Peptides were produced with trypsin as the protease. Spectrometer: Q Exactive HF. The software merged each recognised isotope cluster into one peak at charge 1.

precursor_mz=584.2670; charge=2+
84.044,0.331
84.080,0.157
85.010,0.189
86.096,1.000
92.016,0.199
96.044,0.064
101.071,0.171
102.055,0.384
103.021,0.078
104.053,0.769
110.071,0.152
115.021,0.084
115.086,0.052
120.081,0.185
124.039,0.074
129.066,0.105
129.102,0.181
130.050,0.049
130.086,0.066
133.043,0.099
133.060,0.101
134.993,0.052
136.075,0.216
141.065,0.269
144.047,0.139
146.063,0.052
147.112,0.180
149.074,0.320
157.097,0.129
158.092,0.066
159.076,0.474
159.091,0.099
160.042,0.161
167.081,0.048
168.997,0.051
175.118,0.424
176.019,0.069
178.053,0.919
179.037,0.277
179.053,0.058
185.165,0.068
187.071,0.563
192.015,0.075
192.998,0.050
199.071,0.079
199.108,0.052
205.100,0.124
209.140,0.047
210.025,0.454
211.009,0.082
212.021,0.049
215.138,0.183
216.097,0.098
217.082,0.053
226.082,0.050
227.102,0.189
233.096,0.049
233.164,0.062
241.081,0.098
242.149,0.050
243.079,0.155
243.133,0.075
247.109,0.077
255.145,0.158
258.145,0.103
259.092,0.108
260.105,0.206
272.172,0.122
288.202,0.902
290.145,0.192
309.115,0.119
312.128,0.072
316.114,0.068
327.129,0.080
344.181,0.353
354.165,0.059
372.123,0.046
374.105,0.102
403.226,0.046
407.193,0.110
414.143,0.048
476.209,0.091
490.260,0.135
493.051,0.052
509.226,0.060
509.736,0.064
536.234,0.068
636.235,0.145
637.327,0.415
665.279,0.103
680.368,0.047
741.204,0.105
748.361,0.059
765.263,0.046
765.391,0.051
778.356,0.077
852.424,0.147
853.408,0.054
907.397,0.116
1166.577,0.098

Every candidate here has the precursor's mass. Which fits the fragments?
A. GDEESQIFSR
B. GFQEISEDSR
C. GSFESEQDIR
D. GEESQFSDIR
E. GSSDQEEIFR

D, which is GEESQFSDIR.

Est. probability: 99%
Assigned peaks: 84.044 immonium E-H2O; 86.096 immonium L/I; 101.071 immonium Q; 102.055 immonium E; 120.081 immonium F; 158.092 y1-NH3; 159.076 a2; 175.118 y1; 187.071 b2; 288.202 y2; 316.114 b3; 403.226 y3; 490.260 y4; 637.327 y5; 748.361 y6-NH3; 765.391 y6; 852.424 y7